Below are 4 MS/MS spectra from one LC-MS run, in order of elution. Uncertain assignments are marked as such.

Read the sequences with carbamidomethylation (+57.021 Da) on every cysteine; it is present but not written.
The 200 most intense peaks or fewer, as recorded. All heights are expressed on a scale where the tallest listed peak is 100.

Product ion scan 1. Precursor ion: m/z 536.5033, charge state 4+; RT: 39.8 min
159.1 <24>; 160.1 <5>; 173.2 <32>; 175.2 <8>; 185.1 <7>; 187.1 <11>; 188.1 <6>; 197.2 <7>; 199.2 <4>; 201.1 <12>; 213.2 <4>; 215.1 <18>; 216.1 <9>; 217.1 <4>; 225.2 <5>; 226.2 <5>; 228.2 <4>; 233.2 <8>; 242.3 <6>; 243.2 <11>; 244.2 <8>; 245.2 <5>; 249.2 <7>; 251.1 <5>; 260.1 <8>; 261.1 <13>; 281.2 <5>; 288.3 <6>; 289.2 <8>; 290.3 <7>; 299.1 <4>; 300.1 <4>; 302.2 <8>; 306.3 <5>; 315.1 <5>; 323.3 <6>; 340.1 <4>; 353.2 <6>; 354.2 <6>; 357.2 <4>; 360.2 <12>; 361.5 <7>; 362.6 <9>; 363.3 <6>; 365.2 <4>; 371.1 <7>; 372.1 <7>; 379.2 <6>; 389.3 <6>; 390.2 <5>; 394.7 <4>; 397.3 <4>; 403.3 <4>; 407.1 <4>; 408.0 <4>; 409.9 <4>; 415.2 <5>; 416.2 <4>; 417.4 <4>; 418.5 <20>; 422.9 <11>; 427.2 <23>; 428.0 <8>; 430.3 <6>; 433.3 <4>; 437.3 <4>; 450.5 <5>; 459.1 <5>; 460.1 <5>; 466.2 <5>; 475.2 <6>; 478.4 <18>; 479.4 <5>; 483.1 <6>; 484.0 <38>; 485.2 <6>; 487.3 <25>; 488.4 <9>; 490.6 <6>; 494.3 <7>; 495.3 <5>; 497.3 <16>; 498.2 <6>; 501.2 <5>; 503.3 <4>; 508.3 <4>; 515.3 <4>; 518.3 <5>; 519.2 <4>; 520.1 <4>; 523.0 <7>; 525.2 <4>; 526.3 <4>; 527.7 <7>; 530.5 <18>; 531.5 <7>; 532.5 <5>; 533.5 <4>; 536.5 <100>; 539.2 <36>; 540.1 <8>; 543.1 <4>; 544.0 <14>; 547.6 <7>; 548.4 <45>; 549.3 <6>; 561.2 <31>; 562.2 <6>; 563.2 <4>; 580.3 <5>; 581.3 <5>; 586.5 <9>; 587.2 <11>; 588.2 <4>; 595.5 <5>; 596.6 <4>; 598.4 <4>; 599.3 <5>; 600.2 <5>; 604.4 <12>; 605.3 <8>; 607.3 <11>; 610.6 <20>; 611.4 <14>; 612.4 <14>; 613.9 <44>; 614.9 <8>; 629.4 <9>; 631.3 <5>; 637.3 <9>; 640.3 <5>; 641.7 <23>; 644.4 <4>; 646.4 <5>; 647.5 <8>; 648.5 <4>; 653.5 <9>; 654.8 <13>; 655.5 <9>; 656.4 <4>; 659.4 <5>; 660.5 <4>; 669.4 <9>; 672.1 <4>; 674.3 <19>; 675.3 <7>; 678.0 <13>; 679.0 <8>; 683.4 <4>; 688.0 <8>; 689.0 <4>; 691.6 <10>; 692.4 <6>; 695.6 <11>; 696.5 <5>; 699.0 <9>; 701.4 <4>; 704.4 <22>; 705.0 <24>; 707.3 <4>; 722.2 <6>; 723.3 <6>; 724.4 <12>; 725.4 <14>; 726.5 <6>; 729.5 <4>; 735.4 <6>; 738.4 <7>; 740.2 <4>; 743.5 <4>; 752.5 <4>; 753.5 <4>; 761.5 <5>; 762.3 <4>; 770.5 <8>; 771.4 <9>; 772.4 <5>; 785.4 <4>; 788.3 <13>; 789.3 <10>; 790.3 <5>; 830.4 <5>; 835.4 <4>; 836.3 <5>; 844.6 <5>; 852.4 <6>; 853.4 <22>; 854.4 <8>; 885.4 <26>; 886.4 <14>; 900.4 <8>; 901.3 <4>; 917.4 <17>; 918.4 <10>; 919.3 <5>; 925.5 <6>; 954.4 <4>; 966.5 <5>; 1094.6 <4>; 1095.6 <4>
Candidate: KMEGDLNEMEIQLN[+0.9840]HANR
ID confidence: 0.60
Other contenders: KMEGDLNEMEIQ[+0.9840]LNHANR 0.35
The doubt is over which residue is modified.
Ion assignments for the leading candidate:
175.2  y1
289.2  y2
360.2  y3
497.3  y4
725.4  y6
853.4  y7
966.5  y8
484.0  y8 2+
1095.6  y9
548.4  y9 2+
613.9  y10 2+
735.4  y12 2+
260.1  b2
389.3  b3
561.2  b5
674.3  b6
788.3  b7
917.4  b8
835.4  y7-H2O
498.2  y4 M+1
562.2  b5 M+1
675.3  b6 M+1
726.5  y6 M+1
854.4  y7 M+1
918.4  b8 M+1

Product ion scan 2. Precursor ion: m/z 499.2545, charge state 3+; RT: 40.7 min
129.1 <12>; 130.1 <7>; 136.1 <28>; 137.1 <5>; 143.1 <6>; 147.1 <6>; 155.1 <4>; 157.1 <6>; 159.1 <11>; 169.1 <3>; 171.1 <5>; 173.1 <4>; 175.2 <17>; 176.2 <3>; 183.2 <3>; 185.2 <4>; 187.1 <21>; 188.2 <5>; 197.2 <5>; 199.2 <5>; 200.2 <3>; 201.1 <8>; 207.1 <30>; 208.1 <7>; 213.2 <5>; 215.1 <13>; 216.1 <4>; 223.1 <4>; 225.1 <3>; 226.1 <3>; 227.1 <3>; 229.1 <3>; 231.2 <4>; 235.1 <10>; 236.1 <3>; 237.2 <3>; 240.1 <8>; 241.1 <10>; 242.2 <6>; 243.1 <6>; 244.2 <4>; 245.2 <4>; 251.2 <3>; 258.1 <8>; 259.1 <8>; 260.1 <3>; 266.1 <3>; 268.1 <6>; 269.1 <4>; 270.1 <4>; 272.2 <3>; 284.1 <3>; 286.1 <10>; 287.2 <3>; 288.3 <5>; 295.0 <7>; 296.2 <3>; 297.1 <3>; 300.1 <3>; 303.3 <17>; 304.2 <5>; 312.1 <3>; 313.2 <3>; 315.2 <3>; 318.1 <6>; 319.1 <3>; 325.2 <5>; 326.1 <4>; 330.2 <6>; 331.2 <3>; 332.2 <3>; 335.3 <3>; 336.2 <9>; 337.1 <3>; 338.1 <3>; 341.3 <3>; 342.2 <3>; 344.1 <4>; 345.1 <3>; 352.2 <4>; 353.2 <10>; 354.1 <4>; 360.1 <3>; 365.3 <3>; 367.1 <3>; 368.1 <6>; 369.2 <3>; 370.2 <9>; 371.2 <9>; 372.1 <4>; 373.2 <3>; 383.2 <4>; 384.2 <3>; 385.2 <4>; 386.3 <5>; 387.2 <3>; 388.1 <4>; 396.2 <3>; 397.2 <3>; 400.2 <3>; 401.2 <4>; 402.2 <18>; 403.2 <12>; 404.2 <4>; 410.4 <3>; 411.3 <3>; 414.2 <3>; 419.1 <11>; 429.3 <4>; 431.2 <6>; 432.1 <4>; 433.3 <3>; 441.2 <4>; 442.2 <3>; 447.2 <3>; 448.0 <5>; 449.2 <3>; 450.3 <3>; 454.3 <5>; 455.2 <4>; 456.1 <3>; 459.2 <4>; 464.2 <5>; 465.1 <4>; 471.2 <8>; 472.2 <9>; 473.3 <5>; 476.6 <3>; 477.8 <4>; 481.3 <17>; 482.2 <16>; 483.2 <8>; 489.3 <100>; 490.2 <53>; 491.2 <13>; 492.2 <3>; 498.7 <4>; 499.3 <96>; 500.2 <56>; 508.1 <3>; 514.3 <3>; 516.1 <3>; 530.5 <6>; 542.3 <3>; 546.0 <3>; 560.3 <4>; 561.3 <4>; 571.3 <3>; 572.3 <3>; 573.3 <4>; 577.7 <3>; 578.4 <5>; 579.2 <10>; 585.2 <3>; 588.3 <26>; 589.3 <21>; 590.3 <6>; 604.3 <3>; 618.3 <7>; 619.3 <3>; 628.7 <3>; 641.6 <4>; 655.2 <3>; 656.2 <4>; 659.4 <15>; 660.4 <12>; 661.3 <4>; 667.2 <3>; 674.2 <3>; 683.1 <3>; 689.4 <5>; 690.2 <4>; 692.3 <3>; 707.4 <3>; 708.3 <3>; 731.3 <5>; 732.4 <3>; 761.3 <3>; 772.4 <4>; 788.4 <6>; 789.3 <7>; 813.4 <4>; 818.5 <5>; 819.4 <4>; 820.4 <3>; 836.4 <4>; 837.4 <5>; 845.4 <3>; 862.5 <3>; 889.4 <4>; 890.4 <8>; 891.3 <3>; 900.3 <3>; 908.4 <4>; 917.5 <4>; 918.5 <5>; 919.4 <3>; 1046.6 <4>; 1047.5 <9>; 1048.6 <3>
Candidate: AYTLEEEAVSVQR selected as M+1
ID confidence: 0.99
Ion assignments:
175.2  y1
303.3  y2
402.2  y3
489.3  y4
588.3  y5
659.4  y6
788.4  y7
917.5  y8
1046.6  y9
235.1  b2
336.2  b3
836.4  b7
419.1  b7 2+
286.1  y2-NH3
472.2  y4-NH3
207.1  a2
136.1  Imm-Y

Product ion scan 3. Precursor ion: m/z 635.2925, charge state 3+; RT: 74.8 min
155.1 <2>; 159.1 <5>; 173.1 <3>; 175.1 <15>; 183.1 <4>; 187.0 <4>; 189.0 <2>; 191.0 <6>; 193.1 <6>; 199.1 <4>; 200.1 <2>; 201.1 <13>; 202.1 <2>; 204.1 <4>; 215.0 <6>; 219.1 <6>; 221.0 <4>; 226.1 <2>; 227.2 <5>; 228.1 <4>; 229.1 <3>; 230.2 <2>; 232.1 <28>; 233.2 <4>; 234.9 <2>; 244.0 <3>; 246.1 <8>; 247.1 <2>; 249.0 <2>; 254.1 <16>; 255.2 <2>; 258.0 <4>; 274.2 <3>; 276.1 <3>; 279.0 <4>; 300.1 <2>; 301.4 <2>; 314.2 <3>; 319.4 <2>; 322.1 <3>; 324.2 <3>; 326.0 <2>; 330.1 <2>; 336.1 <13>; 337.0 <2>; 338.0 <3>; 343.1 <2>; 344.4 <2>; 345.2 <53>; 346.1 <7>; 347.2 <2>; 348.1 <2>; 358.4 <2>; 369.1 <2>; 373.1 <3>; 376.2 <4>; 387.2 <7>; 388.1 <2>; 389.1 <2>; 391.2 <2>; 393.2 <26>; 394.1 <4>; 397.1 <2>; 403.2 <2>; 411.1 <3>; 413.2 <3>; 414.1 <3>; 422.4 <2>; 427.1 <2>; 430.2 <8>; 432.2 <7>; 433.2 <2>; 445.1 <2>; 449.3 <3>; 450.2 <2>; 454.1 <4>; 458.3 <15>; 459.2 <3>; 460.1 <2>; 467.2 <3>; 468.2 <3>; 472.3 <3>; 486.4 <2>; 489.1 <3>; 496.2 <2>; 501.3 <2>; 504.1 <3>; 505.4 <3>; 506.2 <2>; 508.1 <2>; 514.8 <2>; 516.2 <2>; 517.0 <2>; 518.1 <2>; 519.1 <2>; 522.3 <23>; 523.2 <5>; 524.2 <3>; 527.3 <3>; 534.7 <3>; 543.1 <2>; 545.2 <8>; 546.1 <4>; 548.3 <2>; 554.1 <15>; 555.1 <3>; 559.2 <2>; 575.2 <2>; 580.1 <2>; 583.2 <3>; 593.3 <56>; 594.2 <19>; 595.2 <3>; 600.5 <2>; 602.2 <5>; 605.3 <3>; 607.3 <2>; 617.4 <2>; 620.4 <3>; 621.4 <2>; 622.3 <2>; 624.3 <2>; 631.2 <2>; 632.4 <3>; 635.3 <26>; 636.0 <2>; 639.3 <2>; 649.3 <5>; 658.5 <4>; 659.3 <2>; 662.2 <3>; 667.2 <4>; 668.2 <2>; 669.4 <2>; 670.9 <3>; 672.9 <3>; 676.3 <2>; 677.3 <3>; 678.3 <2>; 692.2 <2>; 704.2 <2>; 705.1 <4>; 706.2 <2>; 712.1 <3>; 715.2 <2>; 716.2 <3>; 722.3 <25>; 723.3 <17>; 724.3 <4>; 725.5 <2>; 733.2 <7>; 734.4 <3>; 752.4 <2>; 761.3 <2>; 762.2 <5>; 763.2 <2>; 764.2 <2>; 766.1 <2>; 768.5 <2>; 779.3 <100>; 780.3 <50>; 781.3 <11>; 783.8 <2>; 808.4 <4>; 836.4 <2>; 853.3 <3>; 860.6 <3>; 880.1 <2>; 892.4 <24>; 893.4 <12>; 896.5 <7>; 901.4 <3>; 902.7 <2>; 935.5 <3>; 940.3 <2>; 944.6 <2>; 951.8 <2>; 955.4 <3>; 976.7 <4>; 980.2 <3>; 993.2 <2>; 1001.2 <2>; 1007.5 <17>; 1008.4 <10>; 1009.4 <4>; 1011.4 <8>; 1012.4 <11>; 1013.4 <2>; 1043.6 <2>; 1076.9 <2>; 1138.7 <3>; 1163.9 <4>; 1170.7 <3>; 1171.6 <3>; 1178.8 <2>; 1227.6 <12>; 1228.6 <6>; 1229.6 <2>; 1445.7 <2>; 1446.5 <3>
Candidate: ACLISMGYDLGEAEFAR selected as M+1
ID confidence: 0.85
Ion assignments:
175.1  y1
246.1  y2
393.2  y3
522.3  y4
593.3  y5
722.3  y6
779.3  y7
892.4  y8
1007.5  y9
1227.6  y11
232.1  b2
345.2  b3
458.3  b4
545.2  b5
676.3  b6
896.5  b8
1011.4  b9
761.3  y7-H2O
527.3  b5-H2O
204.1  a2
394.1  y3 M+1
459.2  b4 M+1
523.2  y4 M+1
546.1  b5 M+1
594.2  y5 M+1
780.3  y7 M+1
893.4  y8 M+1
1008.4  y9 M+1
1228.6  y11 M+1

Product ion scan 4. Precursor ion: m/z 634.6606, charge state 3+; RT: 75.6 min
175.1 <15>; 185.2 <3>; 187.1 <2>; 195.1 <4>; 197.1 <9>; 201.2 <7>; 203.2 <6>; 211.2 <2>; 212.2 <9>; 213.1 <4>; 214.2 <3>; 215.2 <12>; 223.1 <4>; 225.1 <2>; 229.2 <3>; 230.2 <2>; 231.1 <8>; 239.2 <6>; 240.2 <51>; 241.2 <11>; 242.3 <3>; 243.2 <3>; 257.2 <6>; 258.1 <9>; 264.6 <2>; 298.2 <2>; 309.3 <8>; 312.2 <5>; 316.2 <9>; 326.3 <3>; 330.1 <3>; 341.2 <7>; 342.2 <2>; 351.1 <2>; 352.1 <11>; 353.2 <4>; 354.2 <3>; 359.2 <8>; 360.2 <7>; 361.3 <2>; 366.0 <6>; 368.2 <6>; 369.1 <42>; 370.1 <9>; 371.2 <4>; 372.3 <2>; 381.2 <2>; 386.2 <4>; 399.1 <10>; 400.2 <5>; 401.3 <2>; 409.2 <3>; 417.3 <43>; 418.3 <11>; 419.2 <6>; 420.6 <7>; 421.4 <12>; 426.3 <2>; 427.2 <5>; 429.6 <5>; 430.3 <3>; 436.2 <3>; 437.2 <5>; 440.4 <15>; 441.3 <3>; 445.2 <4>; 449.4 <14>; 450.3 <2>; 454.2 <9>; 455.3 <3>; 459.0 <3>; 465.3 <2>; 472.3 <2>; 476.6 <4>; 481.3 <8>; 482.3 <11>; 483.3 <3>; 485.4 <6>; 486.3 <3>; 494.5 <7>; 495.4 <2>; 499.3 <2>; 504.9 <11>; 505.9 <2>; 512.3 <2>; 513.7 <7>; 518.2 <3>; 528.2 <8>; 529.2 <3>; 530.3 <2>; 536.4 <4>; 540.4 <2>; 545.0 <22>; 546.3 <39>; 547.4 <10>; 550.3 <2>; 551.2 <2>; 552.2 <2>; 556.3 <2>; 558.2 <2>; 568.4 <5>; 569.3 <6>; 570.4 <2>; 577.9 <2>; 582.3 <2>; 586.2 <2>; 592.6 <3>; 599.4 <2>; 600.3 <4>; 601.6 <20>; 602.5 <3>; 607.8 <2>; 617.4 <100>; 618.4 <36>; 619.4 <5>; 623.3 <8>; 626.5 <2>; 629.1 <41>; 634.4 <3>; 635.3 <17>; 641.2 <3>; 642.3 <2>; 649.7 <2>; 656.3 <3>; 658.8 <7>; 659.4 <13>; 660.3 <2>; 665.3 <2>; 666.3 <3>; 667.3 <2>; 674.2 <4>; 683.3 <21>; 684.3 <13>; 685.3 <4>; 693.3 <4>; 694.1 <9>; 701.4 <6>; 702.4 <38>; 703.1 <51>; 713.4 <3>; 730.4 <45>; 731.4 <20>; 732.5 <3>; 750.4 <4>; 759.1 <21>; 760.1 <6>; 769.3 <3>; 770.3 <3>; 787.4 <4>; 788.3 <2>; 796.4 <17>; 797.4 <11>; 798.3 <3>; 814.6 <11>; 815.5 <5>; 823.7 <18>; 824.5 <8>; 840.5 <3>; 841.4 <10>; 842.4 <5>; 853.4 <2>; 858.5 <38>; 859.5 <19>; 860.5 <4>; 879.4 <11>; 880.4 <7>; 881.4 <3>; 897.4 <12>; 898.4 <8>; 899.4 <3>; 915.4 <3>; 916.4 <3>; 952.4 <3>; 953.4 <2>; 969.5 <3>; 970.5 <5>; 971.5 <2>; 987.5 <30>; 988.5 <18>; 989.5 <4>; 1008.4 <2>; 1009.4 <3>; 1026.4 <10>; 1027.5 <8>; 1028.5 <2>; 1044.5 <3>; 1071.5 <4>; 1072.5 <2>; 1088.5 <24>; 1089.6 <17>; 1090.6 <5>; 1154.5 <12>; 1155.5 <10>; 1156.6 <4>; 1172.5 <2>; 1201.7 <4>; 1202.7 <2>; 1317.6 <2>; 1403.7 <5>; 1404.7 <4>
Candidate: QQEISDLTEQIAEGGKR
ID confidence: 0.99
Ion assignments:
175.1  y1
417.3  y4
546.3  y5
617.4  y6
309.3  y6 2+
730.4  y7
858.5  y8
987.5  y9
1088.5  y10
545.0  y10 2+
1201.7  y11
601.6  y11 2+
1403.7  y13
702.4  y13 2+
759.1  y14 2+
823.7  y15 2+
257.2  b2
386.2  b3
499.3  b4
701.4  b6
915.4  b8
1044.5  b9
1172.5  b10
841.4  y8-NH3
239.2  b2-H2O
240.2  b2-NH3
369.1  b3-NH3
482.3  b4-NH3
683.3  b6-H2O
796.4  b7-H2O
897.4  b8-H2O
449.4  b8-H2O 2+
1154.5  b10-H2O
814.6  y15-H2O 2+ or b7
370.1  b3-NH3 M+1
418.3  y4 M+1
483.3  b4-NH3 M+1
547.4  y5 M+1
618.4  y6 M+1
731.4  y7 M+1
842.4  y8-NH3 M+1
859.5  y8 M+1
988.5  y9 M+1
1089.6  y10 M+1
1155.5  b10-H2O M+1
1202.7  y11 M+1
1404.7  y13 M+1

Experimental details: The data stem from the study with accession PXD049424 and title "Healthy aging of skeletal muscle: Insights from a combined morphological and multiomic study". The sample was sourced from Homo sapiens. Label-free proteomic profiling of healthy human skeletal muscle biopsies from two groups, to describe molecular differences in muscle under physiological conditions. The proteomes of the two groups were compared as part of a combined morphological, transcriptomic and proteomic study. Sample details: material: skeletal muscle biopsy; clinical group: healthy (no neuromuscular disorder); extract: whole tissue protein lysate, tryptic digest. The protein sample was treated with trypsin for digestion. The measurements used Orbitrap Fusion Lumos as the mass spectrometer and HCD for fragmentation. Fragments were measured at unit resolution, so match them within 0.5 m/z.